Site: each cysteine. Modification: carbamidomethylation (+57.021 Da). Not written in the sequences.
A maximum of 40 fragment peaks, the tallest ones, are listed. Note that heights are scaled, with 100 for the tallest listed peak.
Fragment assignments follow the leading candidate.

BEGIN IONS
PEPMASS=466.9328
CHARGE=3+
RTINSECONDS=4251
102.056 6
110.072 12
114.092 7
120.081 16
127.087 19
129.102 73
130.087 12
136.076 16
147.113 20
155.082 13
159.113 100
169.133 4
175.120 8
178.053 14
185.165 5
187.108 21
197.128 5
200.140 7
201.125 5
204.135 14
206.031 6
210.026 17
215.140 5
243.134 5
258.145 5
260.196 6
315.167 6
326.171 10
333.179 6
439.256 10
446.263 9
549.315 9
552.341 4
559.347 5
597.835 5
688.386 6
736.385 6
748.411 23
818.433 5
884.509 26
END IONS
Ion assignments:
147.113: y1
204.135: y2
333.179: y3
446.263: y4
559.347: y5
688.386: y6
884.509: y8
201.125: b2
258.145: b5(2+)
129.102: y1-H2O
130.087: y1-NH3
187.108: y2-NH3
315.167: y3-H2O
326.171: int. PVE
439.256: int. PVEI
552.341: int. PVEIL
102.056: Imm-E
Assignment: SLDAKPVEILEGK
Certainty: near certain
Modifications: none | Calculated monoisotopic mass: 1397.7766 Da | Precursor neutral mass: 1397.777 Da

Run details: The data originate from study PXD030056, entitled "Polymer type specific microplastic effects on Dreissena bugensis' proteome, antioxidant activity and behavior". Sample: Dreissena rostriformis bugensis. The sample: material: digestive gland. Protease: trypsin. Source instrument: Q Exactive HF-X.